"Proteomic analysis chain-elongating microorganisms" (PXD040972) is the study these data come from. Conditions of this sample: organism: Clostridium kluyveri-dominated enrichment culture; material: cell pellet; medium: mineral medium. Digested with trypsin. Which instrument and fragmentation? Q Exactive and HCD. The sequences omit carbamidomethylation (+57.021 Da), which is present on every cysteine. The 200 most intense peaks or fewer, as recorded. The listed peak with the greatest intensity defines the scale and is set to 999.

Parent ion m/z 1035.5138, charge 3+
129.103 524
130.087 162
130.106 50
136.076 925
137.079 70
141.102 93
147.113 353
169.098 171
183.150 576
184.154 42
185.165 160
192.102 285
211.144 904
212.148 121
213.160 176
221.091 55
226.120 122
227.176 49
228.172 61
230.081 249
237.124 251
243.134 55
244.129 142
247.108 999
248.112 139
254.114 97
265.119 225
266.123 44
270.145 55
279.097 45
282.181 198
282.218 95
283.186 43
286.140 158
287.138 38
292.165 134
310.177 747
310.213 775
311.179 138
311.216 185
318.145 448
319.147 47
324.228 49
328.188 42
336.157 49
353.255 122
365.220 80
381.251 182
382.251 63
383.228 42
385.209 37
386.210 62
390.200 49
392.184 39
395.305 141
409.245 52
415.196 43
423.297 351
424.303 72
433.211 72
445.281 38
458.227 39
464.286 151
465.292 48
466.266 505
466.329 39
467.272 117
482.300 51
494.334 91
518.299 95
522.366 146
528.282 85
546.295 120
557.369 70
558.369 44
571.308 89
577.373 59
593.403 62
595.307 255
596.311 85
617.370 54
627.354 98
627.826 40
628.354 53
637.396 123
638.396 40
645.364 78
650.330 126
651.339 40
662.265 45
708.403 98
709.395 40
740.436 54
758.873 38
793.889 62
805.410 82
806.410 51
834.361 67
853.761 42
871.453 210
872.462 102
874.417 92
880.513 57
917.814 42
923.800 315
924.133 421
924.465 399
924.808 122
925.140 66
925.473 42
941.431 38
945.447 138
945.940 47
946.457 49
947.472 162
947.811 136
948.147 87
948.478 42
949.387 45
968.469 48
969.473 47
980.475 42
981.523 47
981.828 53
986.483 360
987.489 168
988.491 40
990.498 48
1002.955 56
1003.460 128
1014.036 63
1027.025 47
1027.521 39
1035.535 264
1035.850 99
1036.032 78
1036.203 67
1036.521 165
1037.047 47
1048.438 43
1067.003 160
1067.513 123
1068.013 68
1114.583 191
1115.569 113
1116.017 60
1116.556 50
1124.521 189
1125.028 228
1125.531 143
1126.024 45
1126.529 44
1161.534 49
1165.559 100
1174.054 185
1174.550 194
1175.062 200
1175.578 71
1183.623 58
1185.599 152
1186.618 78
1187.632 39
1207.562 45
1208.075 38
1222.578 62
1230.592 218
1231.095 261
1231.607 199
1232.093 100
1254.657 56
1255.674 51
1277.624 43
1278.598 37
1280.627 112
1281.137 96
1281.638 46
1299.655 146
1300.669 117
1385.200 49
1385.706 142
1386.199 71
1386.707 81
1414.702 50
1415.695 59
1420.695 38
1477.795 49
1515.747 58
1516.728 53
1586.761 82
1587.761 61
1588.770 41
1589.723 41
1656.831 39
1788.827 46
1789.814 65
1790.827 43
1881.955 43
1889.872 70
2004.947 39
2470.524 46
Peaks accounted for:
- y1 +K, 147.113
- y2 +Y, 310.177
- y3 +V, 409.245
- y4 +G, 466.266
- y5 +E, 595.307
- y6 +I, 708.403
- y7 +Y, 871.453
- y8 +D, 986.483
- y9 +K, 1114.583
- y10 +A, 1185.599
- y11 +N, 1299.655
- y11++, 650.330
- y12 +D, 1414.702
- y13 +T, 1515.747
- y14 +A, 1586.761
- y14++, 793.889
- y16 +SD, 1788.827
- y17 +T, 1889.872
- y17++, 945.447
- y18++ +D, 1002.955
- y19++ +K, 1067.003
- y20++ +D, 1124.521
- y21++ +V, 1174.054
- y22++ +L, 1230.592
- y25++ +PLV, 1385.200
- y25+++, 923.800
- y26++ +A, 1420.695
- b2 +YT, 265.119
- b3 +A, 336.157
- b4 +P, 433.211
- b5 +L, 546.295
- b6 +V, 645.364
- y1-H2O, 129.103
- y1-NH3, 130.087
- y2-H2O, 292.165
- y8-H2O, 968.469
- y20-NH3++, 1116.017
- y21-NH3++, 1165.559
- b2-H2O, 247.108
- b3-H2O, 318.145
- b4-H2O, 415.196
- b5-H2O, 528.282
- b6-H2O, 627.354
- b7-H2O, 740.436
- b13-H2O, 1385.706
- a2, 237.124
- a5, 518.299
- a6, 617.370
- internal-AP-CO, 141.102
- internal-AP, 169.098
- internal-PL-CO, 183.150
- internal-LV-CO, 185.165
- internal-PL, 211.144
- internal-LV, 213.160
- internal-IE, 243.134
- internal-DK, 244.129
- internal-TAP, 270.145
- internal-DY, 279.097
- internal-APL, 282.181
- internal-EGV, 286.140
- internal-PLV, 310.213
- internal-LVD, 328.188
- internal-APLV, 381.251
- internal-TAPL, 383.228
- internal-DYI, 392.184
- internal-PLVL, 423.297
- internal-VDKD, 458.227
- internal-PLVLV, 522.366
- internal-PLVLVD, 637.396
- Imm-Y, 136.076
- y1-H2O isotope, 130.106
- Imm-Y isotope, 137.079
- internal-PL-CO isotope, 184.154
- internal-PL isotope, 212.148
- b2-H2O isotope, 248.112
- b2 isotope, 266.123
- internal-APL isotope, 283.186
- y2 isotope, 311.179
- internal-PLV isotope, 311.216
- b3-H2O isotope, 319.147
- internal-APLV isotope, 382.251
- internal-PLVL isotope, 424.303
- y4 isotope, 467.272
- y5 isotope, 596.311
- b6-H2O isotope, 628.354
- internal-PLVLVD isotope, 638.396
- y7 isotope, 872.462
- y25+++ isotope, 924.133
- y25+++ 2nd isotope, 924.465
- y25+++ 3rd isotope, 924.808
- y17++ isotope, 945.940
- y8-H2O isotope, 969.473
- y8 isotope, 987.489
- y8 2nd isotope, 988.491
- y18++ isotope, 1003.460
- y19++ isotope, 1067.513
- y19++ 2nd isotope, 1068.013
- y20++ isotope, 1125.028
- y20++ 2nd isotope, 1125.531
- y20++ 3rd isotope, 1126.024
- y21++ isotope, 1174.550
- y21++ 2nd isotope, 1175.062
- y22++ isotope, 1231.095
- y22++ 2nd isotope, 1231.607
- y11 isotope, 1300.669
- b13-H2O isotope, 1386.707
- y12 isotope, 1415.695
- y14 isotope, 1587.761
- y14 2nd isotope, 1588.770
Proposed sequence: YTAPLVLVDKDTSDATDNAKDYIEGVYK (0.99)
Share of listed intensity explained: 75%; Measured neutral mass: 3103.520 Da; Order not shown by the fragments: Y1-T2, S13-D14